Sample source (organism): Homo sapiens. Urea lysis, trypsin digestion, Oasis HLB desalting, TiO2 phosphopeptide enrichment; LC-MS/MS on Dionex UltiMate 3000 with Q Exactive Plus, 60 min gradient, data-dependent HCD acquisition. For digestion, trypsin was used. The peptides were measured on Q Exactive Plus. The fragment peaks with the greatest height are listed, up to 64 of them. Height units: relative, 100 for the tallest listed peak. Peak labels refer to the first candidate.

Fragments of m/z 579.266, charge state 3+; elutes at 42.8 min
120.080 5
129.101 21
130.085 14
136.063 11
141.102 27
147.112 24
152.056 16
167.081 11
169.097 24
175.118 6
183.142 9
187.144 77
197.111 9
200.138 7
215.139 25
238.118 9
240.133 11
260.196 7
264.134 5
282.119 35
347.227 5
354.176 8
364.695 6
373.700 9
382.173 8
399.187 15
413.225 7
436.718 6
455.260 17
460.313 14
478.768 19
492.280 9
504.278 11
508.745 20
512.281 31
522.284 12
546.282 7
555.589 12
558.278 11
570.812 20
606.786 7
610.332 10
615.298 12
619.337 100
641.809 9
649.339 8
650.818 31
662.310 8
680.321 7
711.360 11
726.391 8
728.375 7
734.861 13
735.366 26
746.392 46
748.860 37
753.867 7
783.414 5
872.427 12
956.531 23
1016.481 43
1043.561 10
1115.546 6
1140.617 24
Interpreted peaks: y1-H2O (129.10), y1-NH3 (130.09), a2 (141.10), y1 (147.11), b2 (169.10), b3-H3PO4 (238.12), y2 (260.20), internal GSH (282.12), y3 (347.23), y7++ (436.72), y4 (460.31), y9++ (508.75), y10++ (558.28), y11-NH3++ (606.79), y11++ (615.30), y12-H2O++ (641.81), y12++ (650.82), y14-H3PO4++ (734.86), y6 (735.37), y7 (872.43), y9 (1016.48), y10 (1115.55)
Match: APS(ph)VANVGSHC(cam)DLSLK with an M+1 precursor, 90%
Modified residues: phosphorylation on S3 and carbamidomethylation on C11 | Formula: C69H116N21O27PS | Theoretical neutral mass: 1733.7808 Da